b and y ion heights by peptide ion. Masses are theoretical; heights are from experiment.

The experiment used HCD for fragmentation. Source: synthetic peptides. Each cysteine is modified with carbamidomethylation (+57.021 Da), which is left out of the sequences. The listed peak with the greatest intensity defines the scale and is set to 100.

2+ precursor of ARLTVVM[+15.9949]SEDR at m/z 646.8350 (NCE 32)
175.119	100	y1
228.146	20	b2
290.146	79	y2
341.230	5	b3
419.188	4	y3
442.277	4	b4
506.221	12	y4
541.346	11	b5
611.316	3	y10++
640.414	25	b6
653.256	8	y5
752.324	14	y6
851.393	8	y7
874.482	2	b8
952.440	14	y8
1003.524	18	b9
1065.525	19	y9
1118.551	27	b10

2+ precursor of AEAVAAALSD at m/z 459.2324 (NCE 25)
134.045	48	y1
201.087	27	b2
221.077	100	y2
272.124	15	b3
334.161	6	y3
371.193	5	b4
405.198	10	y4
442.230	5	b5
476.235	6	y5
513.267	19	b6
584.304	39	b7
697.388	13	b8

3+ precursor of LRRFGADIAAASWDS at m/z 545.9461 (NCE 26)
106.050	25	y1
221.077	31	y2
408.727	21	b7++
465.269	2	b8++
500.788	7	b9++
536.307	22	b10++
571.825	64	b11++
615.341	100	b12++
708.381	53	b13++
765.894	50	b14++
816.448	5	b7

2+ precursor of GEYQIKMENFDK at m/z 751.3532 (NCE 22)
147.113	23	y1
187.071	5	b2
262.140	16	y2
350.135	12	b3
409.208	7	y3
478.193	20	b4
523.251	17	y4
576.790	12	y9++
591.277	22	b5
652.294	10	y5
658.321	100	y10++
678.300	2	b11++
719.372	2	b6
722.842	6	y11++
783.334	36	y6
850.413	8	b7
911.429	59	y7
979.455	13	b8
1024.513	26	y8
1093.498	5	b9
1152.572	8	y9
1240.567	7	b10
1315.635	2	y10
1355.594	22	b11

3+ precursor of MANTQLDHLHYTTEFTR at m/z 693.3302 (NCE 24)
203.085	32	b2
527.751	14	y8++
581.277	16	b10++
652.823	13	y10++
653.325	20	y5
710.336	10	y11++
754.373	22	y6
766.878	43	y12++
830.908	29	y13++
881.431	46	y14++
917.436	24	y7
938.453	100	y15++
973.971	48	y16++

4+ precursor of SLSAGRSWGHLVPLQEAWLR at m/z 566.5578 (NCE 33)
175.119	17	y1
201.123	18	b2
237.645	1	y3++
273.163	3	y4++
288.155	2	b3
288.203	17	y2
417.891	4	b12+++
450.242	1	b13+++
458.256	1	y7++
474.282	46	y3
520.257	57	b10++
545.319	52	y4
556.317	1	y9++
572.315	1	b6
576.799	55	b11++
626.333	100	b12++
659.343	1	b18+++
659.347	1	b7
659.359	1	y17+++
674.362	70	y5
674.860	13	b13++
688.369	3	y18+++
731.402	26	b14++
795.431	8	b15++
802.421	18	y6
845.426	2	b8
859.952	3	b16++
895.471	2	b17++
902.448	5	b9
915.505	3	y7
1012.557	18	y8
1039.507	4	b10
1111.626	2	y9
1152.591	2	b11
1251.659	13	b12

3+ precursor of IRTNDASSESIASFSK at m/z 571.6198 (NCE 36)
147.113	79	y1
186.124	4	b3++
234.145	36	y2
300.659	7	b5++
381.213	9	y3
468.245	35	y4
485.283	5	b4
539.282	63	y5
600.310	100	b5
652.366	26	y6
671.347	49	b6
739.398	45	y7
758.379	27	b7
800.384	36	y15++
845.411	27	b8
868.441	17	y8
955.473	9	y9
974.454	8	b9
1061.486	7	b10

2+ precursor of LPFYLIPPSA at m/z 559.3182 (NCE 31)
211.144	8	b2
274.140	40	y3
371.193	100	y4
521.276	58	b4
634.360	83	b5
747.444	67	b6
1028.582	10	b9

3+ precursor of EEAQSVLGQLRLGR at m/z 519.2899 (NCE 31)
175.119	2	y1
232.140	1	y2
251.166	1	y4++
259.092	7	b2
307.708	1	y5++
330.130	1	b3
345.224	1	y3
371.738	1	y6++
400.248	23	y7++
456.791	47	y8++
458.188	1	b4
506.325	29	y9++
545.220	1	b5
549.841	100	y10++
613.870	33	y11++
649.389	52	y12++
713.910	4	y13++
799.490	1	y7
912.574	1	y8

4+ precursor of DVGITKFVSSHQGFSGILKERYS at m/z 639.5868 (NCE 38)
106.050	28	y1
215.103	53	b2
269.113	9	y2
272.124	79	b3
341.680	10	y5++
385.208	9	b4
398.222	16	y6++
425.214	29	y3
483.274	6	y8++
486.256	6	b5
507.932	5	y13+++
526.790	10	y9++
554.257	74	y4
586.309	4	b11++
628.835	17	y11++
647.999	5	y17+++
650.338	15	b12++
678.849	8	b13++
682.352	100	y5
692.865	8	y12++
724.380	5	y19+++
752.383	8	b14++
761.394	27	y13++
795.436	76	y6
804.910	12	y14++
817.432	4	b22+++
824.410	8	b16++
848.426	28	y15++
897.960	17	y16++
908.520	5	y7
965.541	26	y8
971.495	26	y17++
1035.542	7	y18++
1052.573	28	y9
1199.642	8	y10
1256.663	30	y11
1384.722	4	y12

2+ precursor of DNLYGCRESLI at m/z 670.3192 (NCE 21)
132.102	15	y1
230.077	79	b2
245.186	24	y2
332.218	5	y3
343.161	86	b3
461.261	2	y4
499.242	10	y8++
504.714	3	b8++
506.225	26	b4
548.230	27	b9++
555.784	32	y9++
563.246	5	b5
604.772	63	b10++
612.806	3	y10++
617.362	10	y5
723.277	3	b6
777.392	11	y6
834.414	100	y7
879.378	5	b7
997.477	83	y8
1008.420	9	b8
1095.452	25	b9
1110.561	12	y9
1208.536	16	b10

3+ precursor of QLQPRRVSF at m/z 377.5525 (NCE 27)
166.086	11	y1
242.150	4	b2
253.118	4	y2
332.698	2	y5++
381.224	100	y6++
445.254	43	y7++
501.796	26	y8++

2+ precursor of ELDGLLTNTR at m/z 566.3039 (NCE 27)
175.119	2	y1
243.134	13	b2
276.167	4	y2
302.674	1	y5++
358.161	3	b3
359.216	1	y6++
387.727	1	y7++
390.210	14	y3
415.182	8	b4
445.241	1	y8++
491.257	67	y4
501.783	1	y9++
528.266	7	b5
604.341	100	y5
641.350	2	b6
717.425	11	y6
742.398	1	b7
774.447	25	y7
889.474	51	y8
1002.558	1	y9

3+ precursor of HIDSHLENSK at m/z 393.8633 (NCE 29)
147.113	87	y1
234.145	50	y2
251.150	33	b2
295.638	100	b5++
364.190	31	y6++
366.177	34	b3
453.209	33	b4
465.220	29	y8++
590.314	36	y5